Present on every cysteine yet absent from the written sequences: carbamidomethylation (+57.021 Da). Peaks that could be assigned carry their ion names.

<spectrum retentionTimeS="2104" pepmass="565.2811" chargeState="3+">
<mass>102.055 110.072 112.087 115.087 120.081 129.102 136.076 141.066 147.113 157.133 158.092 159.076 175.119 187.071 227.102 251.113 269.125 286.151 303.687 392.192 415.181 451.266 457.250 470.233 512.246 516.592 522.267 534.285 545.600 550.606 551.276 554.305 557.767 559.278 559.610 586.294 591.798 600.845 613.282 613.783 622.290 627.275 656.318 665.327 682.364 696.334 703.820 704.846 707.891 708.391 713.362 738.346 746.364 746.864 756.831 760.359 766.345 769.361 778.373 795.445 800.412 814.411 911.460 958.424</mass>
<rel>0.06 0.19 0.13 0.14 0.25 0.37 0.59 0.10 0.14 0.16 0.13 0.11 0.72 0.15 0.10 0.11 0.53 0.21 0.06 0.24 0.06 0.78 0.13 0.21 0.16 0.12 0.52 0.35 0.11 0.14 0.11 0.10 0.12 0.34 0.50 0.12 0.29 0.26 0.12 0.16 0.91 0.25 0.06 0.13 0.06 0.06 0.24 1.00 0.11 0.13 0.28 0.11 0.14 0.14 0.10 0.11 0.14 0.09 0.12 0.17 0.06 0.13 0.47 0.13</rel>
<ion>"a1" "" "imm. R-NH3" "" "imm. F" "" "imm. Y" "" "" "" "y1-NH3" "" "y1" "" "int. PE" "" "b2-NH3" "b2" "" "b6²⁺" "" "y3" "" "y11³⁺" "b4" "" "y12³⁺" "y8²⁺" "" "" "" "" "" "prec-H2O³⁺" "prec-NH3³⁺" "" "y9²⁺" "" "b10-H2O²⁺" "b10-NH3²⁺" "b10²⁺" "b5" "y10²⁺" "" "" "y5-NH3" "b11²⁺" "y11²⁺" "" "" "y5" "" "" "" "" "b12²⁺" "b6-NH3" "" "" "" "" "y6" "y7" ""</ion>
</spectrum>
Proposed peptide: ERPEDRPTFDYLR
ID confidence: very high
Calculated mass: 1692.8220 Da; Error: -0.3 ppm; Share of listed intensity explained: 70%; Cleavages seen: 11 of 12; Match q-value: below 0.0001; Residues whose order the peaks leave open: F9-D10
Apparently also in the isolation window: SKVDEAVAVLQAHQAK (3+, m/z 565.31): y1 147.113, y5 554.305, y6 682.364, y7 795.445, b8 800.412

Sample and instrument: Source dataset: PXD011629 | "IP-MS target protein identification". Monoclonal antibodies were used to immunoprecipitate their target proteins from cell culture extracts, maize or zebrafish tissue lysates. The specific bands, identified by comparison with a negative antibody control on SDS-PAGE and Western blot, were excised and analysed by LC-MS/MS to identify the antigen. Experimental condition: material: SDS-PAGE gel band of immunoprecipitate; treatment: immunoprecipitation with monoclonal antibody; extract: antibody pull-down, in-gel digest. The proteins had been digested by trypsin. The fragments were produced by HCD.